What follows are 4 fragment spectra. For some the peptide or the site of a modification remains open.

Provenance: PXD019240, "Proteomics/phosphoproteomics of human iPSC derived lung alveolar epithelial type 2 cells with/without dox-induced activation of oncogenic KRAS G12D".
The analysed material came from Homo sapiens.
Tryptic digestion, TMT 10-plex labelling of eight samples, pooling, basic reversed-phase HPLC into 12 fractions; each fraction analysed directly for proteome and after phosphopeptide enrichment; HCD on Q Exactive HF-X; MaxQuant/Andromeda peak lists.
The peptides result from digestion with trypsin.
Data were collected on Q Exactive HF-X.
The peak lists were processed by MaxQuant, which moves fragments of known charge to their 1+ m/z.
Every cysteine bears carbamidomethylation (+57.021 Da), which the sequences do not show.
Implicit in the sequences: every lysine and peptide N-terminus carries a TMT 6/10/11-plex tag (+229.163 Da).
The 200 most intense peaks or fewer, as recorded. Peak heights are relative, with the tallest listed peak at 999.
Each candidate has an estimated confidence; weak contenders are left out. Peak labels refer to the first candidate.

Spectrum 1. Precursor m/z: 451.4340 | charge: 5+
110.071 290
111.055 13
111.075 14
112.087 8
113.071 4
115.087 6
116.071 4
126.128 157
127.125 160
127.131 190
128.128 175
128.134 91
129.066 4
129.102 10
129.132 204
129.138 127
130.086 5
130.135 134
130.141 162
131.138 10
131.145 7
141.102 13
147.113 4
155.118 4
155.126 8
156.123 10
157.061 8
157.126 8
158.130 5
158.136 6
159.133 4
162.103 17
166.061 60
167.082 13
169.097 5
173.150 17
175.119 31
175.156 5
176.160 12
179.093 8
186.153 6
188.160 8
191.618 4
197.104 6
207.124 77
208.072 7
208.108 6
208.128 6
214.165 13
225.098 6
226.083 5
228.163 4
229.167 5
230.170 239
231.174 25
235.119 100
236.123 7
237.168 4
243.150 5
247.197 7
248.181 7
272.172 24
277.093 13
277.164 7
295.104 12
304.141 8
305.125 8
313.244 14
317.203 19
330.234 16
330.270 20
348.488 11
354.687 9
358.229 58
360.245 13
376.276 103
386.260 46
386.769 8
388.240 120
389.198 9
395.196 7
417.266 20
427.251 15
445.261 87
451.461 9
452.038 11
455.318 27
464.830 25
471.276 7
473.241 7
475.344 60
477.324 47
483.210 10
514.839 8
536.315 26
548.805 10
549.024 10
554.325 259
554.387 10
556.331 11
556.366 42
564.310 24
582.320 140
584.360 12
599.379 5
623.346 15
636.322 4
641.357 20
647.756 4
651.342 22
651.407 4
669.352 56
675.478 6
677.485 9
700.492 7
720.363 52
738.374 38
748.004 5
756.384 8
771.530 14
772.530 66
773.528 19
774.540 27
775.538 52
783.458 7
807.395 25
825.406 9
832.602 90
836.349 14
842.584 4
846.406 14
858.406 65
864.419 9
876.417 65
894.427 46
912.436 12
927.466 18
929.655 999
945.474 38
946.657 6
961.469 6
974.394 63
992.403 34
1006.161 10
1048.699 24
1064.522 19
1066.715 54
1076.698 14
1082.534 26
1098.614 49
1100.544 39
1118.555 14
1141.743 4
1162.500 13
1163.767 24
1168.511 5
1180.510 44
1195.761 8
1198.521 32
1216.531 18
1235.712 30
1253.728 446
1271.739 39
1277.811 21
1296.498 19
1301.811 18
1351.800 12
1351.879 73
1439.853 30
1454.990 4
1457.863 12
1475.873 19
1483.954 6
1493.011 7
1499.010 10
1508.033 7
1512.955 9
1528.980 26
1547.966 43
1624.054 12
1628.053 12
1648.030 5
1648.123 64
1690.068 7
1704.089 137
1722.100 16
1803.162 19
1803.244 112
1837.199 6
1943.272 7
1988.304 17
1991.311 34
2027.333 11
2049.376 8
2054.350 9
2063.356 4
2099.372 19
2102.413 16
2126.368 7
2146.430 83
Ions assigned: [(929.655, "y_4"), (110.071, "Imm-H"), (554.325, "a_3"), (230.170, "tag ion"), (129.132, "reporter ion"), (127.131, "reporter ion"), (128.128, "reporter ion"), (130.141, "reporter ion"), (127.125, "reporter ion"), (126.128, "reporter ion"), (582.320, "b_3"), (130.135, "reporter ion"), (129.138, "reporter ion"), (376.276, "y_1"), (235.119, "PH internal"), (128.134, "reporter ion"), (832.602, "y_3"), (445.261, "b_2"), (207.124, "PH-CO internal"), (475.344, "y_2"), (358.229, "b_1"), (669.352, "b_4"), (1066.715, "y_5"), (738.374, "b_5-H3PO4"), (992.403, "b_7-H3PO4"), (455.318, "PK internal"), (231.174, "tag ion 13C"), (564.310, "b_3-H2O"), (1163.767, "y_6"), (651.342, "b_4-H2O"), (417.266, "a_2"), (641.357, "a_4"), (330.234, "a_1"), (427.251, "b_2-H2O"), (836.349, "b_5"), (111.075, "Imm-H 13C"), (554.387, "PKV internal"), (131.138, "reporter ion"), (825.406, "b_6-H3PO4"), (131.145, "reporter ion"), (236.123, "PH internal 13C"), (197.104, "SH-CO internal"), (208.128, "PH-CO internal 13C"), (225.098, "SH internal")]
Possible identities:
  QSHSS(+79.97)SS(+79.97)PHPKVK	uncertain, 60%
  QSHSS(+79.97)S(+79.97)SPHPKVK	outside chance, 20%
  QSHSSS(+79.97)S(+79.97)PHPKVK	outside chance, 10%
Protein match: Serine/arginine repetitive matrix protein 2 (SRRM2, Q9UQ35)

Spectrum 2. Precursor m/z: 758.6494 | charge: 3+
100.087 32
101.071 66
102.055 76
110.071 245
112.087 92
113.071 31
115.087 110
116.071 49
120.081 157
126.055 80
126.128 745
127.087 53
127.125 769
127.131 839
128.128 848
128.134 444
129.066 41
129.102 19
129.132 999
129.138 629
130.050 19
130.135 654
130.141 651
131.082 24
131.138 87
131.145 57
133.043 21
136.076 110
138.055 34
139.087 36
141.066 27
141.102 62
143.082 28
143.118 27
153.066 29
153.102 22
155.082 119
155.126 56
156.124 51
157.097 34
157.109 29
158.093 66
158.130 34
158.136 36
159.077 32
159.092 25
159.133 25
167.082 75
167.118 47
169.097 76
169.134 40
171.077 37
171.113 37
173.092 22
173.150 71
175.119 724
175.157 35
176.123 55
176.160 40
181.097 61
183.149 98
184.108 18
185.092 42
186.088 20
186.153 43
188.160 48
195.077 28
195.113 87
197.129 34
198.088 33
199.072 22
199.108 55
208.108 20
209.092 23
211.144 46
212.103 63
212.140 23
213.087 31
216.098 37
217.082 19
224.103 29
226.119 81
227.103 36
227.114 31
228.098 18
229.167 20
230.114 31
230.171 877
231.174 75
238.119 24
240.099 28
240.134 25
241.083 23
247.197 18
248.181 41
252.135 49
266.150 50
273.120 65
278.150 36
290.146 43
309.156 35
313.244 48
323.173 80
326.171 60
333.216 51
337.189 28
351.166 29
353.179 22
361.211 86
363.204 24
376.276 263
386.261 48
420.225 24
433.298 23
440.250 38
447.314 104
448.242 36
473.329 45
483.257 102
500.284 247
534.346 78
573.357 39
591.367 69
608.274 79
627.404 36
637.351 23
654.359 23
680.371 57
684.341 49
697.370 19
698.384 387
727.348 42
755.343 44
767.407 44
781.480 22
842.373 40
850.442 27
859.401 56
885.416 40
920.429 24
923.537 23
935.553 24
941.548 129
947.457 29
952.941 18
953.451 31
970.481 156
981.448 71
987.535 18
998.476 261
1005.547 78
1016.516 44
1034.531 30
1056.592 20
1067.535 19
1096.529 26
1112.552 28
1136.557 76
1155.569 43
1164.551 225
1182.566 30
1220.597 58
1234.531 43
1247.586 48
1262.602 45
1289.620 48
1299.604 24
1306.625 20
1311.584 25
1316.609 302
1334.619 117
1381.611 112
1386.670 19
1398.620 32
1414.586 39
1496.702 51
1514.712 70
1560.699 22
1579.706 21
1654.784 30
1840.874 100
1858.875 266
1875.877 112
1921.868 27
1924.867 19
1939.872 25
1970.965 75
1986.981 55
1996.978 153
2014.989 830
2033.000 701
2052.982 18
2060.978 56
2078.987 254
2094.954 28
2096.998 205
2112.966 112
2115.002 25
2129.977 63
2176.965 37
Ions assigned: [(129.132, "reporter ion"), (230.171, "tag ion"), (128.128, "reporter ion"), (127.131, "reporter ion"), (127.125, "reporter ion"), (126.128, "reporter ion"), (175.119, "y_1"), (130.135, "reporter ion"), (130.141, "reporter ion"), (129.138, "reporter ion"), (128.134, "reporter ion"), (698.384, "y_6"), (998.476, "b_6"), (500.284, "y_4"), (1164.551, "b_8-H3PO4"), (120.081, "Imm-F"), (970.481, "a_6"), (483.257, "y_4-NH3"), (112.087, "Imm-R-NH3"), (131.138, "reporter ion"), (361.211, "b_1"), (608.274, "b_3"), (231.174, "tag ion 13C"), (981.448, "b_6-NH3"), (158.093, "y_1-NH3"), (273.120, "y_2-NH3"), (326.171, "PLD internal"), (131.145, "reporter ion"), (680.371, "y_6-H2O"), (176.123, "y_1 13C"), (333.216, "a_1"), (755.343, "b_4"), (767.407, "y_7-H3PO4"), (290.146, "y_2"), (727.348, "a_4"), (842.373, "b_5"), (448.242, "b_2"), (157.109, "y_1-H2O"), (1311.584, "b_9-H3PO4"), (133.043, "Imm-C(cam)")]
Possible identities:
  MSCFSRPS(+79.97)M(+15.99)S(+79.97)PTPLDR	secure, 99%
Monoisotopic mass: 2272.9284 Da
Backbone bonds with an ion: 10 of 15
Protein match: Serine/arginine repetitive matrix protein 2 (SRRM2, Q9UQ35)

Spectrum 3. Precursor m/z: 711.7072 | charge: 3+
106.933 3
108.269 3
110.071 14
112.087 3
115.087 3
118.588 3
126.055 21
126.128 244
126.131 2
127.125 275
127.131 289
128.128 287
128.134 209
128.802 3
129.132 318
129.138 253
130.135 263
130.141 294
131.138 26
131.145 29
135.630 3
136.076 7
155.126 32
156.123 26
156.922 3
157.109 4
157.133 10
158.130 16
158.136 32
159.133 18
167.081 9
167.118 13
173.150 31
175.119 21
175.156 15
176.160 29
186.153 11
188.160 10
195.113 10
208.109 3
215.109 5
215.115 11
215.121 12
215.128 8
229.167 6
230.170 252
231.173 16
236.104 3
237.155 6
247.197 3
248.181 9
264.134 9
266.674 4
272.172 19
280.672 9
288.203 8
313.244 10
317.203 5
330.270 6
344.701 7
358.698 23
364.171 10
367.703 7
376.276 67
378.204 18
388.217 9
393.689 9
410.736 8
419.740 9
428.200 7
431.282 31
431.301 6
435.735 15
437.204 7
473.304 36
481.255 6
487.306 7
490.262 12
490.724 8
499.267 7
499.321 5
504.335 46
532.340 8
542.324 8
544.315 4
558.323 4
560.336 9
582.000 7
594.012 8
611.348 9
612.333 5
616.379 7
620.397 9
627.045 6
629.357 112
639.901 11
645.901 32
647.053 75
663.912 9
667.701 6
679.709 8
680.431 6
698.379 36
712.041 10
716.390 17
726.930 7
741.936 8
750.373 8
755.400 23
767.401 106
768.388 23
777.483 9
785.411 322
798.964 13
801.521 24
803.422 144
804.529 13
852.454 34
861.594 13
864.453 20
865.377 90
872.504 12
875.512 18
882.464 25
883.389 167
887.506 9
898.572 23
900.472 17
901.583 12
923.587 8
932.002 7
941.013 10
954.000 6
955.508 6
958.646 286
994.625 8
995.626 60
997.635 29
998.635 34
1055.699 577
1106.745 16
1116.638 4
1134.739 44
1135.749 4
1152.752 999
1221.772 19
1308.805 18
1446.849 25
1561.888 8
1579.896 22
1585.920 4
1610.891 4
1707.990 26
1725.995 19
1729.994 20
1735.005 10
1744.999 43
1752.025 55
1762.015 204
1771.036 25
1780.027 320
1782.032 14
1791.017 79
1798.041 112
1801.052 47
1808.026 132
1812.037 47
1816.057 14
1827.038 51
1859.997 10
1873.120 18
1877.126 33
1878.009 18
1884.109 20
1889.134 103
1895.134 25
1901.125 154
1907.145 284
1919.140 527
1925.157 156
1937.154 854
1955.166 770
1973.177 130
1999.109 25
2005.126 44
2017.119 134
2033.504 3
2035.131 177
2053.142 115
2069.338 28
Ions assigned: [(1152.752, "y_6"), (1055.699, "y_5"), (129.132, "reporter ion"), (130.141, "reporter ion"), (127.131, "reporter ion"), (128.128, "reporter ion"), (958.646, "y_4"), (127.125, "reporter ion"), (130.135, "reporter ion"), (129.138, "reporter ion"), (230.170, "tag ion"), (126.128, "reporter ion"), (128.134, "reporter ion"), (883.389, "b_6-H3PO4"), (629.357, "b_4-H3PO4"), (376.276, "y_1"), (504.335, "y_2"), (473.304, "b_2"), (131.145, "reporter ion"), (131.138, "reporter ion"), (358.698, "b_5-H3PO4++"), (1221.772, "y_7-H3PO4"), (1308.805, "y_8-H3PO4"), (716.390, "b_5-H3PO4"), (231.173, "tag ion 13C"), (861.594, "y_3"), (364.171, "b_4++"), (777.483, "PPPKQ internal"), (542.324, "b_3-H3PO4"), (490.724, "b_7-H3PO4++"), (487.306, "y_2-NH3"), (431.301, "y_3++"), (237.155, "b_2++"), (680.431, "PPKQ internal"), (317.203, "b_1"), (112.087, "Imm-R-NH3"), (126.131, "reporter ion")]
Possible identities:
  SRS(+79.97)SSS(+79.97)PPPKQK	uncertain, 45%
  SRSS(+79.97)SS(+79.97)PPPKQK	outside chance, 35%
  S(+79.97)RSSSS(+79.97)PPPKQK	outside chance, 15%
Protein match: Serine/arginine repetitive matrix protein 2 (SRRM2, Q9UQ35)

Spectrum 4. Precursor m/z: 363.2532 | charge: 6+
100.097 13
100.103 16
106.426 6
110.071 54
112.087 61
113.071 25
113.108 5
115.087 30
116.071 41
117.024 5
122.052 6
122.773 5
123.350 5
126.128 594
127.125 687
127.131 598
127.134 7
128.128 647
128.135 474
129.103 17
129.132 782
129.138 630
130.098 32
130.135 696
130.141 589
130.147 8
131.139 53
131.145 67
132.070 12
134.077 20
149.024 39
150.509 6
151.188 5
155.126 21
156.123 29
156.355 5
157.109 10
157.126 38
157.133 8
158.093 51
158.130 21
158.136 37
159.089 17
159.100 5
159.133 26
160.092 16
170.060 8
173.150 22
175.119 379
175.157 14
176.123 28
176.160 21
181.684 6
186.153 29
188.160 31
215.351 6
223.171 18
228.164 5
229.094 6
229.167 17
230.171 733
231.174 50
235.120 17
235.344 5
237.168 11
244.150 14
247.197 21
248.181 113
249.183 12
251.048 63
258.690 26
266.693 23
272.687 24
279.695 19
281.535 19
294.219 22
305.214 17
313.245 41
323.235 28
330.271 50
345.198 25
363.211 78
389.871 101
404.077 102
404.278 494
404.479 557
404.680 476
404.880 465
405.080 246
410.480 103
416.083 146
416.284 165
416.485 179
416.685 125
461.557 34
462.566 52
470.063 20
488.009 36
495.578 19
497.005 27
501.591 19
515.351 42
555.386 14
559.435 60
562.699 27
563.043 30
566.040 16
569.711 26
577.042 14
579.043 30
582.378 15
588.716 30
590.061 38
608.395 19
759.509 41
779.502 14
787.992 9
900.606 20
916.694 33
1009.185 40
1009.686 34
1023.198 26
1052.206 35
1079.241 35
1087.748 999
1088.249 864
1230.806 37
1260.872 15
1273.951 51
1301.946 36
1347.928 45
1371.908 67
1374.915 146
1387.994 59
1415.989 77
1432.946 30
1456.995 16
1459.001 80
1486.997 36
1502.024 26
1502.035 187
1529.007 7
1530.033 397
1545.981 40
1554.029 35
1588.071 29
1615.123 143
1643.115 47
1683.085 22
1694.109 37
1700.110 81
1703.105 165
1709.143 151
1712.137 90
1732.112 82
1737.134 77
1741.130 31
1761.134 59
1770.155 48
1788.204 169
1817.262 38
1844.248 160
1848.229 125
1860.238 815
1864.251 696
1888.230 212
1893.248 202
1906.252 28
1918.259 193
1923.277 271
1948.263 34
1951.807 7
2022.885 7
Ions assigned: [(1087.748, "prec++"), (1088.249, "prec++ 13C"), (129.132, "reporter ion"), (230.171, "tag ion"), (130.135, "reporter ion"), (127.125, "reporter ion"), (128.128, "reporter ion"), (129.138, "reporter ion"), (127.131, "reporter ion"), (126.128, "reporter ion"), (130.141, "reporter ion"), (128.135, "reporter ion"), (1615.123, "b_8"), (131.145, "reporter ion"), (559.435, "a_1"), (131.139, "reporter ion"), (231.174, "tag ion 13C"), (1230.806, "y_7-H2O"), (1588.071, "y_10"), (294.219, "b_1++"), (1456.995, "y_9-H2O"), (130.147, "reporter ion"), (127.134, "reporter ion")]
Possible identities:
  KLLLKSLMLAK	uncertain, 60%
  other	uncertain, 40%